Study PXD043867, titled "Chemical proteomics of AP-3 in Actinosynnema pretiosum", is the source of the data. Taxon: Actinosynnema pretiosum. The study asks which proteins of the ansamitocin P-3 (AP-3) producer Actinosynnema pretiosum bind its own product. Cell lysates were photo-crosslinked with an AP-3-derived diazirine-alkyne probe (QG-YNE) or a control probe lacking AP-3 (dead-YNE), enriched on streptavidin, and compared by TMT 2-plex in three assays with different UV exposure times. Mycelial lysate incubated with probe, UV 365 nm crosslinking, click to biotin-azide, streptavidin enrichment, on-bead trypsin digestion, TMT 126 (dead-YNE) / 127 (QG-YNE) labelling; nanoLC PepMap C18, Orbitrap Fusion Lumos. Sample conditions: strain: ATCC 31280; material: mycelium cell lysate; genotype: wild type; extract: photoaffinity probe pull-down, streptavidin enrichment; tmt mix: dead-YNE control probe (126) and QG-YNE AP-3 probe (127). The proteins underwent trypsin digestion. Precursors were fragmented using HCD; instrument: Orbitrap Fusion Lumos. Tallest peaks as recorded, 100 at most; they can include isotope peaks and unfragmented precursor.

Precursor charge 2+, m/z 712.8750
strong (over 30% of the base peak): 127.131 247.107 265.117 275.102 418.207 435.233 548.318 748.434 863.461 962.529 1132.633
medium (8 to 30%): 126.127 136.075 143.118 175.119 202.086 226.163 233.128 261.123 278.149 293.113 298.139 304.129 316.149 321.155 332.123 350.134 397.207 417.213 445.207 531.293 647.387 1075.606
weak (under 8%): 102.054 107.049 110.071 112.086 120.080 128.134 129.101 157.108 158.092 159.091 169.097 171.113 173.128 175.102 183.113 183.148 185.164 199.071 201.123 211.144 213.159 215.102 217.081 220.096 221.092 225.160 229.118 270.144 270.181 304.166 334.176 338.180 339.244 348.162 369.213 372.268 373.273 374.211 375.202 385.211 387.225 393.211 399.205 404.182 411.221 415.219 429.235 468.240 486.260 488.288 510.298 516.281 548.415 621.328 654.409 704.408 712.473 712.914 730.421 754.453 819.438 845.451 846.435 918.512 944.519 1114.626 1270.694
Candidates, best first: {"EYGIVDTVLPYR": "99%"}
Monoisotopic mass: 1423.7347 Da
Mass error: +0.5 ppm
Share of listed intensity explained: 77%
Backbone bonds with an ion: 10 of 11
Precursor neutral mass: 1423.735 Da
Order taken from the database: E1-Y2
Labelled peaks: a1 (102.05) | Imm-R-NH3 (112.09) | Imm-Y (136.08) | internal GI-CO (143.12) | y1-H2O (157.11) | y1-NH3 (158.09) | internal GI (171.11) | internal TV-CO (173.13) | y1 (175.12) | internal TV-H2O (183.11) | internal LP-CO (183.15) | internal IV-CO (185.16) | internal DT-H2O (199.07) | internal TV (201.12) | internal LP (211.14) | internal IV (213.16) | internal VD (215.10) | internal DT (217.08) | internal YG (221.09) | internal PY-CO (233.13) | internal PY (261.12) | a2 (265.12) | internal GIV (270.18) | b2-H2O (275.10) | b2 (293.11) | internal VDT-H2O (298.14) | internal VDT (316.15) | y2-NH3 (321.16) | b3-H2O (332.12) | internal YGI (334.18) | y2 (338.18) | b3 (350.13) | internal VDTV (415.22) | y3-NH3 (418.21) | internal IVDT (429.24) | y3 (435.23) | b4-H2O (445.21) | y4-NH3 (531.29) | y4 (548.32) | y5 (647.39) | y6-H2O (730.42) | y6 (748.43) | y7-H2O (845.45) | y7-NH3 (846.44) | y7 (863.46) | y8-H2O (944.52) | y8 (962.53) | y9 (1075.61) | y10-H2O (1114.63) | y10 (1132.63)